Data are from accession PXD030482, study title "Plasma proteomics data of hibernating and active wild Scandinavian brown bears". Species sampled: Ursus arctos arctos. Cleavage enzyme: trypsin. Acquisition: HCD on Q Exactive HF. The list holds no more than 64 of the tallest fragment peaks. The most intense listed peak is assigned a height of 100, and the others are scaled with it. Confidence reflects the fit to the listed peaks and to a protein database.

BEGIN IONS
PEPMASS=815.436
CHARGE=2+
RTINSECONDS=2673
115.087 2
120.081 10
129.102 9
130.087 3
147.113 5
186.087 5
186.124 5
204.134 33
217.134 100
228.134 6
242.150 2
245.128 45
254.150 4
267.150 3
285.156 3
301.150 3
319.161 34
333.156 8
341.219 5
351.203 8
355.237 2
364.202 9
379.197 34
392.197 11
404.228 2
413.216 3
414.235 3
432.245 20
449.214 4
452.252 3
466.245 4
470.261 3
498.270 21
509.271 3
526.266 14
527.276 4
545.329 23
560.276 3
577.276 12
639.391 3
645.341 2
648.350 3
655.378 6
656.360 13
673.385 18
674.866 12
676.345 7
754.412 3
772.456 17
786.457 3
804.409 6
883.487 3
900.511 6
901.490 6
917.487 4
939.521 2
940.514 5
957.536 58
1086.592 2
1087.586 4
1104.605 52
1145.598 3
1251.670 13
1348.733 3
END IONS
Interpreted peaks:
F immonium: 120.08
y(1)-H2O: 129.10
y(1)-NH3: 130.09
y(1): 147.11
int. GQ: 186.09
y(2)-H2O: 186.12
y(2): 204.13
int. PF-CO: 217.13
int. QV: 228.13
int. QL: 242.15
int. PF: 245.13
a(3): 254.15
int. GQV: 285.16
y(3)-H2O: 301.15
y(3): 319.16
int. FGQ: 333.16
int. VQL: 341.22
a(4): 351.20
b(4): 379.20
int. PFF: 392.20
int. GQVQ: 413.22
y(4)-H2O: 414.24
y(4): 432.25
y(9)-H2O^2+: 470.26
a(5): 498.27
b(5): 526.27
y(5): 545.33
int. PFFGQ: 577.28
y(6)-H2O: 655.38
y(6)-NH3: 656.36
y(6): 673.39
y(12)^2+: 674.87
int. PFFGQV: 676.35
y(7): 772.46
y(8)-NH3: 883.49
y(8): 900.51
y(9)-H2O: 939.52
y(9)-NH3: 940.51
y(9): 957.54
y(10)-H2O: 1086.59
y(10)-NH3: 1087.59
y(10): 1104.61
y(11): 1251.67
y(12): 1348.73
ID: [Gln->pyro-Glu]-QGIPFFGQVQLLDGK (99%)
Formula: C77H116N18O21; Theoretical neutral mass: 1628.8562 Da; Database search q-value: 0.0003; Neutral mass: 1628.857 Da; Order not fixed by the main ion series: Q1-I3